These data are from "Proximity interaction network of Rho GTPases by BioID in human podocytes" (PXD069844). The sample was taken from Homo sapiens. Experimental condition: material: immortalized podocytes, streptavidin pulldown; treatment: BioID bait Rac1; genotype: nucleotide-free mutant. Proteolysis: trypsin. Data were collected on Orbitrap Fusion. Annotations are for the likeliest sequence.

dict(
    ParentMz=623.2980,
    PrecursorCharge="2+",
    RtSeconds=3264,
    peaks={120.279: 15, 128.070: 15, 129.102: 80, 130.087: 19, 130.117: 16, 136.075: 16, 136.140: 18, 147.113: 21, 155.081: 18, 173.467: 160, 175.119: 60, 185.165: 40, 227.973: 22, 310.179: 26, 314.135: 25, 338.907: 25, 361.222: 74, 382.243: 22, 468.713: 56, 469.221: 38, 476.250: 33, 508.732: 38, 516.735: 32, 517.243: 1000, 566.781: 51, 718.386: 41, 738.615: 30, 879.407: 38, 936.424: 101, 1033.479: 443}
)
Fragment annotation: internal-PG at 155.081, y1 at 175.119, b3 at 310.179, y3 at 361.222, y8^2 at 468.713, y4 at 476.250, y9-NH3^2 at 508.732, y9^2 at 517.243, y10^2 at 566.781, y6 at 718.386, y7 at 879.407, y8 at 936.424, y9 at 1033.479
Shortlist:
1. [Acetyl]-AVPGC[Carboxymethyl]NKDSVR (prob. 0.99)
Modified residues: acetylation on the N-terminus and carboxymethylation on C5 | Elemental formula: C50H84N16O19S | Monoisotopic mass: 1244.5819 Da | Share of listed intensity explained: 77% | Bond coverage: 8 of 10 | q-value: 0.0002 | Protein: Protein SREK1IP1 (SREK1IP1, Q8N9Q2) | Protein positions: 2-12 | Taxon: Homo sapiens | Precursor neutral mass: 1244.581 Da